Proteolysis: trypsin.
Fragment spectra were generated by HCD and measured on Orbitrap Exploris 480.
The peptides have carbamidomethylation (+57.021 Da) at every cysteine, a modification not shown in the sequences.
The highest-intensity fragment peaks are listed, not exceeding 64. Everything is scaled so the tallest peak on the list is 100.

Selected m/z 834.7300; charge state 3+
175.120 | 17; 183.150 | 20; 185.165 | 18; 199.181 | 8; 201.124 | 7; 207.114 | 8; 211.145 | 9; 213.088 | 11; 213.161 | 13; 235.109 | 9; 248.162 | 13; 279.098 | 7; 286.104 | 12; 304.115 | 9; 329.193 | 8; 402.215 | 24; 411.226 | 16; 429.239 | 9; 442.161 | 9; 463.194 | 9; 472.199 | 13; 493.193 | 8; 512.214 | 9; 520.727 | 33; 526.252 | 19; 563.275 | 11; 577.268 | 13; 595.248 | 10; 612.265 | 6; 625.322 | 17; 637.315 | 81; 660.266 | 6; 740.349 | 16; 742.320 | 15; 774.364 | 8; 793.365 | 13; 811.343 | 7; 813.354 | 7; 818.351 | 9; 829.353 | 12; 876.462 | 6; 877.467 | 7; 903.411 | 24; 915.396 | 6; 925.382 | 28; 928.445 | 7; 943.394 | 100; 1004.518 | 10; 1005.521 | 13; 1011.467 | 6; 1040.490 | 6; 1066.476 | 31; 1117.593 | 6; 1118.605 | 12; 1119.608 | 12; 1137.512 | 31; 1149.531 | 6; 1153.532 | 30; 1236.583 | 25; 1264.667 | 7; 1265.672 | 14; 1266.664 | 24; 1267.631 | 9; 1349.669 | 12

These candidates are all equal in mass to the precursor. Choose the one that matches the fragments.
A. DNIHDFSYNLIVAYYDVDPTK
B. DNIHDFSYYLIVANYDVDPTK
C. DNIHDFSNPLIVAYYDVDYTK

Option C.

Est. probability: 99%
Peak labels:
248.162 → y2
411.226 → y3
526.252 → y4
625.322 → y5
740.349 → y6
903.411 → y7
1066.476 → y8
1137.512 → y9
1236.583 → y10
1349.669 → y11
595.248 → b5
742.320 → b6
829.353 → b7
943.394 → b8
472.199 → b8++
520.727 → b9++
1153.532 → b10
577.268 → b10++
463.194 → b4-NH3
811.343 → b7-H2O
925.382 → b8-H2O
512.214 → b9-NH3++
915.396 → a8
183.150 → int(PL-CO)
185.165 → int(IV-CO)
207.114 → int(FS-CO)
211.145 → int(PL)
213.161 → int(IV)
235.109 → int(FS)
279.098 → int(YD)
442.161 → int(YYD)
493.193 → int(YDVD)